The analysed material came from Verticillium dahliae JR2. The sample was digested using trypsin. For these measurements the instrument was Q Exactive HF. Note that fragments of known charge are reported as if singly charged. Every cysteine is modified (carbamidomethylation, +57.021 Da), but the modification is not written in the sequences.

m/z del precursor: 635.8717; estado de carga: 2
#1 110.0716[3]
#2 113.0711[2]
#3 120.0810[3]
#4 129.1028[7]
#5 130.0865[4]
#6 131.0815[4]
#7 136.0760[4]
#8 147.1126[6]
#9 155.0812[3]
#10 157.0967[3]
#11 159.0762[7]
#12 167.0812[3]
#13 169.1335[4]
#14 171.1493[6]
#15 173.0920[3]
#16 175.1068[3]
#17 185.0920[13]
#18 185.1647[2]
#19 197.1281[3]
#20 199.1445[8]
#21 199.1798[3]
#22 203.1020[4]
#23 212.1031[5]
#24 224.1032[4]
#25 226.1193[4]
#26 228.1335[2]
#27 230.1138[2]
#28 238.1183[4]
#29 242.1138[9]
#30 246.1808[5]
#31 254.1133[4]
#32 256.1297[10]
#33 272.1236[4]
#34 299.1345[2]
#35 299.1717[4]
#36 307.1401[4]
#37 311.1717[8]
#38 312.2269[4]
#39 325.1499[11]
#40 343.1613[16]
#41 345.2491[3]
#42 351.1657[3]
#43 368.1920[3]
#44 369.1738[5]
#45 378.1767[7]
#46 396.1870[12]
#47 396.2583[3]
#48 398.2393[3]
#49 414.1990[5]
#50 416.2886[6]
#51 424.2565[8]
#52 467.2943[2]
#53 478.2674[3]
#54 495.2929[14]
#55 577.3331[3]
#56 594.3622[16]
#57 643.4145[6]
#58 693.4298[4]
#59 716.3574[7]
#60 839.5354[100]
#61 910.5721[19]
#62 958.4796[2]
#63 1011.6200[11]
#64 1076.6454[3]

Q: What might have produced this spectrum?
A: ASTTAPVNIAVVK
Reliability: 0.99

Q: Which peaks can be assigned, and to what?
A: {"839.5354": "y8", "910.5721": "y9", "594.3622": "PVNIAV internal", "343.1613": "b4-H2O", "495.2929": "PVNIA internal", "185.0920": "TT-H2O internal", "1011.6200": "y10", "242.1138": "b3-H2O", "424.2565": "PVNI internal", "311.1717": "PVN internal", "199.1445": "VV internal", "159.0762": "b2", "129.1028": "y1-H2O", "643.4145": "y6", "171.1493": "VV-CO internal", "416.2886": "y4", "147.1126": "y1", "414.1990": "b5-H2O", "246.1808": "y2", "130.0865": "y1-NH3", "131.0815": "a2", "203.1020": "TT internal", "169.1335": "PV-CO internal", "299.1717": "NIA internal", "197.1281": "PV internal", "398.2393": "VNIA internal", "345.2491": "y3", "175.1068": "TT-CO internal", "155.0812": "TA-H2O internal", "173.0920": "TA internal", "228.1335": "NI internal"}

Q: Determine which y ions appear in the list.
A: y1, y2, y3, y4, y6, y8, y9 and y10.

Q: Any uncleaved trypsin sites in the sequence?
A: None.

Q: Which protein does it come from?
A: Diphosphomevalonate decarboxylase (BJF96_g3109, A0AA44WMP4), residues 9 to 21 (shared; other genes: 1).